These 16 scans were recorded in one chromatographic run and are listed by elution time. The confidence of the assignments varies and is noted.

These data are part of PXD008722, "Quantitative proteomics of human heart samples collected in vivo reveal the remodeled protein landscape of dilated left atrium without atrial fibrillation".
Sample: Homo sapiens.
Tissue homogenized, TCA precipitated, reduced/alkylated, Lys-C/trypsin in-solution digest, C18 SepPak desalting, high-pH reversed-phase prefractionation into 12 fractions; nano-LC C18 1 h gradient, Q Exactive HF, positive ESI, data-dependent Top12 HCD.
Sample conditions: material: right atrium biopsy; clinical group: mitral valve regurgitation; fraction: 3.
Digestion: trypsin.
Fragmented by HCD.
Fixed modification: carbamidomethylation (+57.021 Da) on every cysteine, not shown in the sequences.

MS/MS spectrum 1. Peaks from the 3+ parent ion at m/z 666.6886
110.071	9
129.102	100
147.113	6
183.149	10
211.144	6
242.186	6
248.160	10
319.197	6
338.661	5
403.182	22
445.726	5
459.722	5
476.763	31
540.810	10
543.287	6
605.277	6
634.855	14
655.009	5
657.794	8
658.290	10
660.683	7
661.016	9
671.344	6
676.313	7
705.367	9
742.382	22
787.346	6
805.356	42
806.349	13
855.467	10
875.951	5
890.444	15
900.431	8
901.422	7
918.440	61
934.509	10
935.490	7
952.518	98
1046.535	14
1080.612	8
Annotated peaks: y1 +K = 147.113, y2 +T = 248.160, y3 +A = 319.197, y5 +SH = 543.287, y6 +Q = 671.344, y7 +A = 742.382, y8 +L = 855.467, y9 +P = 952.518, y9²⁺ = 476.763, y10 +K = 1080.612, y10²⁺ = 540.810, b5 = 605.277, b6 +A = 676.313, b6²⁺ = 338.661, b7 +E = 805.356, b7²⁺ = 403.182, b8 +I = 918.440, b8²⁺ = 459.722, b9 +K = 1046.535, b16²⁺ = 875.951, y1-H2O = 129.102, y9-H2O = 934.509, b7-H2O = 787.346, b8-H2O = 900.431, b8-NH3 = 901.422, a8 = 890.444, precursor-H2O³⁺ = 660.683, precursor-NH3³⁺ = 661.016, int PL-CO = 183.149, int PL = 211.144, int IK = 242.186, immonium H = 110.071
Best match: KGHH[Oxidation]EAEIKPLAQSHATK
Certainty: speculative
Close rivals: KGH[Oxidation]HEAEIKPLAQSHATK, speculative; KGH[Oxidation]HEAELKPLAQSHATK, speculative

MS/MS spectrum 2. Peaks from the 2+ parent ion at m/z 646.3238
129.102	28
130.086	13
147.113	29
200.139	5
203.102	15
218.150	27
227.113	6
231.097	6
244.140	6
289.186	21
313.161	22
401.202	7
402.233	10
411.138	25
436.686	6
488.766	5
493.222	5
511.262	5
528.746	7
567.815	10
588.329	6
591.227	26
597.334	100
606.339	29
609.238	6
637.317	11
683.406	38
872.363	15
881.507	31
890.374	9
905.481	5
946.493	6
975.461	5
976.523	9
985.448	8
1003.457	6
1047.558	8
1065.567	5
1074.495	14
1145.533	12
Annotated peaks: y1 +K = 147.113, y2 +A = 218.150, y3 +A = 289.186, y7 = 683.406, y9 +PT = 881.507, b2 +SR = 244.140, b3 +S[Phospho] = 411.138, b5 +PT = 609.238, b8 +PPS = 890.374, b9 +I = 1003.457, b10 +A = 1074.495, b11 +A = 1145.533, y1-H2O = 129.102, y1-NH3 = 130.086, y2-H2O = 200.139, b2-NH3 = 227.113, b3-H3PO4 = 313.161, b5-H3PO4 = 511.262, b5-H2O = 591.227, b8-H2O = 872.363, b8-H2O²⁺ = 436.686, b9-H3PO4 = 905.481, b9-H2O = 985.448, b10-H3PO4 = 976.523, b10-H3PO4²⁺ = 488.766, b10-H2O²⁺ = 528.746, b11-H3PO4 = 1047.558, a9 = 975.461, precursor-H3PO4²⁺ = 597.334, precursor-H2O²⁺ = 637.317
Best match: SRS[Phospho]PTPPSIAAK
Certainty: firm
Close rivals: n/a
Share of listed intensity explained: 84%
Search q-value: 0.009

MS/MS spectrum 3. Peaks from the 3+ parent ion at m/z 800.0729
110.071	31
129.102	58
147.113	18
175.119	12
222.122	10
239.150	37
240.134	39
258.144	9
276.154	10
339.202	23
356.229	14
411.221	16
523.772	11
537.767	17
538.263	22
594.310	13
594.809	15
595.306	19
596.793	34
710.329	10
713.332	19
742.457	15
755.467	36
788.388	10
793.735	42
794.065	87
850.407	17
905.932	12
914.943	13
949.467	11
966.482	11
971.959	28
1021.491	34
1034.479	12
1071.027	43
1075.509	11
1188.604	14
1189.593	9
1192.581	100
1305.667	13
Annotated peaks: y1 +K = 147.113, y2 +E = 276.154, y5 +TFA = 595.306, y6 +D = 710.329, y8 +KQ = 966.482, y10 +PE = 1192.581, y10²⁺ = 596.793, y11 +L = 1305.667, y14²⁺ +EQH = 850.407, y16²⁺ +DQ = 971.959, y17²⁺ +V = 1021.491, y18²⁺ +V = 1071.027, b3 +QKV = 356.229, y1-H2O = 129.102, y2-H2O = 258.144, y8-NH3 = 949.467, y15-NH3²⁺ = 905.932, b2-H2O = 239.150, b2-NH3 = 240.134, b3-NH3 = 339.202, b9-NH3 = 1075.509, b9-H2O²⁺ = 537.767, b9-NH3²⁺ = 538.263, b10-NH3 = 1188.604, b10-H2O²⁺ = 594.310, b10-NH3²⁺ = 594.809, precursor-H2O³⁺ = 793.735, precursor-NH3³⁺ = 794.065, immonium H = 110.071
Best match: QKVVDQEQHLPEKQDTFAEK at M+1
Certainty: firm
Close rivals: n/a
Share of listed intensity explained: 83%
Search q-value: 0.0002

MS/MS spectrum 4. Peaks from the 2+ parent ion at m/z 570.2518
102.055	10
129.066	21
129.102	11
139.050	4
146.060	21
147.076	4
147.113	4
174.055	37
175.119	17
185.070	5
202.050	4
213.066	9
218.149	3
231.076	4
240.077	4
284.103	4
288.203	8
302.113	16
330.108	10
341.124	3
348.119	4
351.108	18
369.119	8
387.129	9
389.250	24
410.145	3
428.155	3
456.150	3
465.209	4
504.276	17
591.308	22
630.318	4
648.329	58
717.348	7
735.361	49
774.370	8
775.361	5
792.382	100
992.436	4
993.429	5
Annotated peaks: y1 +R = 175.119, y2 +L = 288.203, y3 +T = 389.250, y4 +D = 504.276, y5 +S = 591.308, y6 +G = 648.329, y7 +S = 735.361, y8 +G = 792.382, b2 +EW[Dioxidation] = 348.119, y6-H2O = 630.318, y7-H2O = 717.348, y8-H2O = 774.370, y8-NH3 = 775.361, y9-H2O = 992.436, y9-NH3 = 993.429, b2-H2O = 330.108, b3-H2O = 387.129, a1 = 102.055
Best match: EW[Dioxidation]GSGSDTLR
Certainty: good
Close rivals: n/a
Share of listed intensity explained: 65%
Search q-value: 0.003

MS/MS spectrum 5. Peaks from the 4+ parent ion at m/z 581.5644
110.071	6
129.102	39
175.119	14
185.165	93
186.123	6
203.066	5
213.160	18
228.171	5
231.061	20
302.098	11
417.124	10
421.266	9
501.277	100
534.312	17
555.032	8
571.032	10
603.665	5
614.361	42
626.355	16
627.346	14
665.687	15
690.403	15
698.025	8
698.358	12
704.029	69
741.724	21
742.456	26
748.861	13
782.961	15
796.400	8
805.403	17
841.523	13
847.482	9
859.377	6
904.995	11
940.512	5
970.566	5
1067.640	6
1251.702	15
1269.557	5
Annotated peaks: y1 +R = 175.119, y4 +PTQ = 501.277, y5 +I = 614.361, y6 +K = 742.456, y7 +V = 841.523, y7²⁺ = 421.266, y8 +E = 970.566, y9²⁺ +P = 534.312, y11 +PS = 1251.702, y11²⁺ = 626.355, y12²⁺ +K = 690.403, y14²⁺ +GK = 782.961, y15²⁺ +E = 847.482, y16²⁺ +D = 904.995, y16³⁺ = 603.665, y17²⁺ +A = 940.512, y17³⁺ = 627.346, y18³⁺ +D = 665.687, y19³⁺ +D = 704.029, y20³⁺ +I = 741.724, b2 +VI = 213.160, a2 = 185.165, int GK = 186.123, int DD-CO = 203.066, int VK = 228.171, int DD = 231.061, int DDA = 302.098, int DDAD = 417.124
Best match: VIDDADEGKKPSPEVKIPTQR at M+1
Certainty: firm
Close rivals: n/a
Share of listed intensity explained: 81%
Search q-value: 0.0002

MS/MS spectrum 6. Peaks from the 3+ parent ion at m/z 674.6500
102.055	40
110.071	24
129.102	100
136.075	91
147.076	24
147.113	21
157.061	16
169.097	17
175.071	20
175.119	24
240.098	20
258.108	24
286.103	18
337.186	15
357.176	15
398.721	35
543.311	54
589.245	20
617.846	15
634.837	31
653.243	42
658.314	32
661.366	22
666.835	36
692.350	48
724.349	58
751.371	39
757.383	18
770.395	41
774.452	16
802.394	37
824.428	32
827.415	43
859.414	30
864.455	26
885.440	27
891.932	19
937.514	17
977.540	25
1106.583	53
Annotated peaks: y1 +R = 175.119, y11²⁺ = 666.835, y12²⁺ +D = 724.349, y14²⁺ +GV = 802.394, y15²⁺ +N = 859.414, b2 +SS = 175.071, y11-CH4SO²⁺ = 634.837, y12-CH4SO²⁺ = 692.350, y14-CH4SO²⁺ = 770.395, y15-CH4SO²⁺ = 827.415, b2-H2O = 157.061, b3-H2O = 286.103, a2 = 147.076, immonium E = 102.055, immonium H = 110.071, immonium Y = 136.075
Best match: SSENGVDYVIM[Oxidation]GMPHRGR at M+1
Certainty: tentative
Close rivals: SSENGVDYVIMGM[Oxidation]PHRGR at M+1, tentative

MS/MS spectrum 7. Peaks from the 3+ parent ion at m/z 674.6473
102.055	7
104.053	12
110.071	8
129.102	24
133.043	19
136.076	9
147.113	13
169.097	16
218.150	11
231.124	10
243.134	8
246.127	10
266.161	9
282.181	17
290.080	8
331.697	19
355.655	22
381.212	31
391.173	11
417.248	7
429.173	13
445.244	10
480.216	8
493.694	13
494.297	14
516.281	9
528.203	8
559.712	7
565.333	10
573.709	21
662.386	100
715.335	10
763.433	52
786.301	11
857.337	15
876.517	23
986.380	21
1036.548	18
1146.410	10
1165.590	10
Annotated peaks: y1 +K = 147.113, y2 +A = 218.150, y3 +Y = 381.212, y4 +I = 494.297, y5 +A = 565.333, y6 +P = 662.386, y6²⁺ = 331.697, y7 +T = 763.433, y8 +L = 876.517, y9 +C = 1036.548, y10 +E = 1165.590, b2 +KH = 266.161, b6 = 786.301, b7 +A = 857.337, b7²⁺ = 429.173, b8 +E = 986.380, b8²⁺ = 493.694, b9 +C = 1146.410, b9²⁺ = 573.709, y1-H2O = 129.102, int PA = 169.097, int PAI = 282.181, int EC = 290.080, int PAIY = 445.244, int PAIYA = 516.281, immonium E = 102.055, immonium M = 104.053, immonium H = 110.071, immonium C(cam) = 133.043, immonium Y = 136.076
Best match: KHNN[Deamidated]CMAECLTPAIYAK
Certainty: tentative
Close rivals: KHN[Deamidated]NCMAECLTPAIYAK, tentative

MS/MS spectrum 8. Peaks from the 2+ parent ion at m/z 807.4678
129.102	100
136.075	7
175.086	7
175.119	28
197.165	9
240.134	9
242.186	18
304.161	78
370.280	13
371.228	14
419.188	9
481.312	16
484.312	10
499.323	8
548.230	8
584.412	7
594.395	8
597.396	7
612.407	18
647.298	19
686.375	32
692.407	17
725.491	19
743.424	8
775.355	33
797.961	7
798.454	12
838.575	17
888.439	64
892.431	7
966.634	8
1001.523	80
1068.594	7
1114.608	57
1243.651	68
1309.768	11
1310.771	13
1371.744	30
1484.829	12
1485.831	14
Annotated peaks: y1 +R = 175.119, y2 +E = 304.161, y3 +D = 419.188, y4 +E = 548.230, y5 +V = 647.298, y6 +Q = 775.355, y7 +L = 888.439, y8 +L = 1001.523, y9 +I = 1114.608, y10 +E = 1243.651, y11 +K = 1371.744, y11²⁺ = 686.375, y12 +L = 1484.829, b2 +KL = 242.186, b3 +K = 370.280, b4 +E = 499.323, b5 +I = 612.407, b6 +L = 725.491, b7 +L = 838.575, b8 +Q = 966.634, b11 +VED = 1309.768, b4-H2O = 481.312, b5-H2O = 594.395, a5 = 584.412, precursor-H2O²⁺ = 797.961, precursor-NH3²⁺ = 798.454, int LKE = 371.228, int LKEI = 484.312, b11+i = 1310.771, y12+i = 1485.831
Best match: KLKEILLQVEDER at M+1
Certainty: firm
Close rivals: n/a
Share of listed intensity explained: 80%
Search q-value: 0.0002

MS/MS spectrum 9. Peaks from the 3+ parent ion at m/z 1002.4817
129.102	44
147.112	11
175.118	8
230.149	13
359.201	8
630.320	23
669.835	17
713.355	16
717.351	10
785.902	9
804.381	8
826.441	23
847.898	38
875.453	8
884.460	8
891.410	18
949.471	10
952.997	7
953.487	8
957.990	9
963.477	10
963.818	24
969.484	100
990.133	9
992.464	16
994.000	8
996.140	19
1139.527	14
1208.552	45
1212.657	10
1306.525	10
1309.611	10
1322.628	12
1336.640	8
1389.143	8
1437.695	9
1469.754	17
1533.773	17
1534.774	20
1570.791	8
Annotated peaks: y1 +K = 147.112, y19²⁺ = 949.471, b2 +TK = 230.149, y1-H2O = 129.102, y26-NH3²⁺ = 1336.640, b7-H2O = 713.355
Best match: TKSEN[Deamidated]GLEFTSSGSANTETTKVTGSLETK
Certainty: tentative
Close rivals: n/a

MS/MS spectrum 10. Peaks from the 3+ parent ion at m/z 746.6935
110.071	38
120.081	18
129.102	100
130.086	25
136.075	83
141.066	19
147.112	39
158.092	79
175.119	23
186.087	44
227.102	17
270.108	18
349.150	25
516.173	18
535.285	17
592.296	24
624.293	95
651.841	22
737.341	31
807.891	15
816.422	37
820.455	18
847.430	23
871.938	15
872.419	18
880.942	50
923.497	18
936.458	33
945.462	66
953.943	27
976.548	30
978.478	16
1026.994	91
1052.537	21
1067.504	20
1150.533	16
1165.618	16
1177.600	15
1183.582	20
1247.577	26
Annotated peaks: y1 +K = 147.112, y7 = 923.497, y8 +E = 1052.537, y9 +L = 1165.618, y10²⁺ +H = 651.841, y13²⁺ +SLE = 816.422, y14²⁺ +E = 880.942, y15²⁺ +E = 945.462, y16²⁺ +Y = 1026.994, b2 +NA = 186.087, b3 +Y = 349.150, y1-H2O = 129.102, y1-NH3 = 130.086, y14-H2O²⁺ = 871.938, y15-H2O²⁺ = 936.458, a2 = 158.092, immonium H = 110.071, immonium F = 120.081, immonium Y = 136.075
Best match: NAYEESLEHLETFKREN[Deamidated]K
Certainty: good
Close rivals: n/a
Share of listed intensity explained: 62%
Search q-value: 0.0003

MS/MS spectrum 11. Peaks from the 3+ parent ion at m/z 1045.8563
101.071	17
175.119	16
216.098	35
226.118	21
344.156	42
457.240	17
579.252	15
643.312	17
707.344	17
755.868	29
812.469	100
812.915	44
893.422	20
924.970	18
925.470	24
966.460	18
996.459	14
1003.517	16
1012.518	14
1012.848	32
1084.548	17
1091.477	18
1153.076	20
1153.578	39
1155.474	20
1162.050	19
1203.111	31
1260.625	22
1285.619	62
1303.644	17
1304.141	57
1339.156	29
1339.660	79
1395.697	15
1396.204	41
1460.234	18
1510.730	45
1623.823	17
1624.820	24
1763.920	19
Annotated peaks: y1 +R = 175.119, y7 = 812.469, y12²⁺ = 707.344, y13 +P = 1510.730, y13²⁺ = 755.868, y14 +L = 1623.823, y17²⁺ +RQ[Deamidated]P = 1003.517, y19²⁺ +HY = 1153.578, y20²⁺ +V = 1203.111, y21²⁺ +D = 1260.625, y22²⁺ +S = 1304.141, y23²⁺ +A = 1339.660, y24²⁺ +L = 1396.204, y25²⁺ +Q = 1460.234, b2 +SQ = 216.098, b3 +Q = 344.156, b4 +L = 457.240, b9 = 966.460, b11 +YR = 1285.619, b11²⁺ = 643.312, b14 +Q[Deamidated]PL = 1624.820, b14²⁺ = 812.915, b16²⁺ +PQ = 925.470, b20²⁺ = 1162.050, int PQ = 226.118, immonium Q = 101.071
Best match: SQQLASDVHYRQ[Deamidated]PLPQPTCDPEQLGLR at M+1
Certainty: tentative
Close rivals: SQQLASDVHYRQPLPQPTCDPEQLGLR at M+2, speculative

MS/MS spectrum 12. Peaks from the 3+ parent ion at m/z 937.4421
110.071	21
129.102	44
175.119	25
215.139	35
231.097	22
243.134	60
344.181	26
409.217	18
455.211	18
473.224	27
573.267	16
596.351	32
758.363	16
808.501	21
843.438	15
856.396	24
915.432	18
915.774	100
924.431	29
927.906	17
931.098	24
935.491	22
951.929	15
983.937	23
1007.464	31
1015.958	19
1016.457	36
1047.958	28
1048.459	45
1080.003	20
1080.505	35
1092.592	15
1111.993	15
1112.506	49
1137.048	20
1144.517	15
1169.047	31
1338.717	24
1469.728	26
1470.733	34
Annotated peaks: y1 +R = 175.119, y3 +YA = 409.217, y7 = 924.431, y16²⁺ = 1047.958, y17²⁺ +K = 1111.993, b2 +LE = 243.134, b3 +T = 344.181, b4 +E = 473.224, b7 +LKE = 843.438, y8-CH4SO = 1007.464, y16-CH4SO²⁺ = 1015.958, y17-CH4SO²⁺ = 1080.003, b4-H2O = 455.211, a2 = 215.139, precursor-NH3³⁺ = 931.098, immonium H = 110.071, y16-CH4SO²⁺+i = 1016.457, y16²⁺+i = 1048.459, y17-CH4SO²⁺+i = 1080.505
Best match: LETELKELNTQWDHM[Oxidation]CQQVYAR at M+2
Certainty: fair
Close rivals: LETELKELNTQW[Oxidation]DHMCQQVYAR at M+2, speculative

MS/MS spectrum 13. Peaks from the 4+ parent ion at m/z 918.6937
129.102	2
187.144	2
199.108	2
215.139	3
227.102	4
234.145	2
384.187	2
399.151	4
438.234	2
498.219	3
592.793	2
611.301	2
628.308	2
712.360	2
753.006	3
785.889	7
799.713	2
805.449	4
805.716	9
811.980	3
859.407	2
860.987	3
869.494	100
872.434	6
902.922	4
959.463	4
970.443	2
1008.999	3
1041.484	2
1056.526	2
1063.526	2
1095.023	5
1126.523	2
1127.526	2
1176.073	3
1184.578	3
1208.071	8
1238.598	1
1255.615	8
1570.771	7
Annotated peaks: y2 +SK = 234.145, y4 +GF = 438.234, y10 = 1126.523, y14 = 1570.771, y14²⁺ = 785.889, y15²⁺ +M[Oxidation] = 859.407, y16²⁺ +S = 902.922, y17²⁺ +I = 959.463, y18²⁺ +V = 1008.999, y20²⁺ +GD = 1095.023, y22²⁺ +PE = 1208.071, y22³⁺ = 805.716, b2 +LT = 215.139, b8 = 872.434, b10 +PS = 1056.526, b11 +Q = 1184.578, b11²⁺ = 592.793, b12 +A = 1255.615, b12²⁺ = 628.308, y1-H2O = 129.102, y22-CH4SO²⁺ = 1176.073, b12-NH3 = 1238.598, b20-H2O²⁺ = 1041.484, a2 = 187.144, int APSQ = 384.187, int PEGD = 399.151, int PEGDV = 498.219, int PEGDVI = 611.301, y10+i = 1127.526
Best match: LTAEEKEAPSQAPEGDVISM[Oxidation]PPLHTSEEELGFSK at M+2
Certainty: good
Close rivals: n/a
Share of listed intensity explained: 45%
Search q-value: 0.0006

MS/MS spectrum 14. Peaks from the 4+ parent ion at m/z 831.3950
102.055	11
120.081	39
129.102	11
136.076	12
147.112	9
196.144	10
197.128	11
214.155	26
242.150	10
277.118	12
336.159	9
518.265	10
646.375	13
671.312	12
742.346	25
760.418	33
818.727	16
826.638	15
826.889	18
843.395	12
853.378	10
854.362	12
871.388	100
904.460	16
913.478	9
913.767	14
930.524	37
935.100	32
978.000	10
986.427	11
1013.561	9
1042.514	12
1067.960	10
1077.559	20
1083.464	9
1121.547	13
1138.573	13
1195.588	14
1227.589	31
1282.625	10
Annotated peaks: y6 = 646.375, y7 +N = 760.418, y9 +GS = 904.460, b2 +QI = 242.150, b4 +FE = 518.265, b25³⁺ = 935.100, a2 = 214.155, precursor-NH3⁴⁺ = 826.638, immonium E = 102.055, immonium F = 120.081, precursor-NH3⁴⁺+i = 826.889
Best match: QIFEPGLGMEHCDTLNVSLQM[Oxidation]GSNKGASQR at M+2
Certainty: speculative
Close rivals: QIFEP[Oxidation]GLGMEHCDTLNVSLQMGSNKGASQR at M+2, speculative; QIFEPGLGM[Oxidation]EHCDTLNVSLQMGSNKGASQR at M+2, speculative

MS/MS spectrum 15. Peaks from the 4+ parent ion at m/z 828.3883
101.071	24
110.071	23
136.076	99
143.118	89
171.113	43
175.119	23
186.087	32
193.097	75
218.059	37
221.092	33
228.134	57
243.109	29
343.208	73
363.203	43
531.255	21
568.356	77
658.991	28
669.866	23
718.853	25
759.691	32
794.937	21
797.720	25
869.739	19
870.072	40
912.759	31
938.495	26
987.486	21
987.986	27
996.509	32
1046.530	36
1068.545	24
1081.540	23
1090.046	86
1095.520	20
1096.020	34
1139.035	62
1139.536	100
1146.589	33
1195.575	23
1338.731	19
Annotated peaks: y1 +R = 175.119, y3 +PA = 343.208, y5 +PK = 568.356, y12²⁺ = 718.853, y17²⁺ = 987.486, y19²⁺ +TD = 1095.520, y20²⁺ +S = 1139.035, y20³⁺ = 759.691, y21²⁺ +L = 1195.575, y23³⁺ +GC = 869.739, b2 +GI = 171.113, b3 +G = 228.134, y12-H3PO4 = 1338.731, y12-H3PO4²⁺ = 669.866, y14-H3PO4²⁺ = 794.937, y17-H3PO4²⁺ = 938.495, y19-H3PO4²⁺ = 1046.530, y20-H3PO4²⁺ = 1090.046, y21-H3PO4²⁺ = 1146.589, a2 = 143.118, int GQ = 186.087, int GY-CO = 193.097, int GC = 218.059, int GY = 221.092, int GQG = 243.109, immonium Q = 101.071, immonium H = 110.071, immonium Y = 136.076, y23³⁺+i = 870.072, y17²⁺+i = 987.986, y19²⁺+i = 1096.020, y20²⁺+i = 1139.536
Best match: GIGYGQGAGCLSTDTGEHLGLQFQQS[Phospho]PKPAR
Certainty: fair
Close rivals: n/a

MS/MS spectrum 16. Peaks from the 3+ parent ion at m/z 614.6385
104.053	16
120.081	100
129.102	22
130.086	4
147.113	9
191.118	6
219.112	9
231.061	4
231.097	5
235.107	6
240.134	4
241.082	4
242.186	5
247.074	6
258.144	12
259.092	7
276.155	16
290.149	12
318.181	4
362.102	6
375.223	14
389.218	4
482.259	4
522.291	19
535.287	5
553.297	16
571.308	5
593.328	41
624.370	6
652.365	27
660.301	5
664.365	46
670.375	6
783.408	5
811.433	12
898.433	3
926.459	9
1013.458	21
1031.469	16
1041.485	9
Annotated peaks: y1 +K = 147.113, y2 +E = 276.155, y3 +V = 375.223, y4 +F = 522.291, y5 +A = 593.328, y6 +A = 664.365, y7 +F = 811.433, y8 +D = 926.459, y9 +D = 1041.485, b2 +EQ[Deamidated] = 259.092, b5 +LKA = 571.308, b6 +V = 670.375, b9 +MDD = 1031.469, y1-H2O = 129.102, y1-NH3 = 130.086, y2-H2O = 258.144, b2-H2O = 241.082, b4-H2O = 482.259, b5-H2O = 553.297, b6-H2O = 652.365, b7-H2O = 783.408, b8-H2O = 898.433, b9-H2O = 1013.458, a2 = 231.097, int FA-CO = 191.118, int FA = 219.112, int DD = 231.061, int LK = 242.186, int MD = 247.074, int FAA = 290.149, int AFV = 318.181, int MDD = 362.102, int AAFV = 389.218, immonium M = 104.053, immonium F = 120.081
Best match: EQ[Deamidated]LKAVMDDFAAFVEK
Certainty: firm
Close rivals: n/a
Share of listed intensity explained: 95%
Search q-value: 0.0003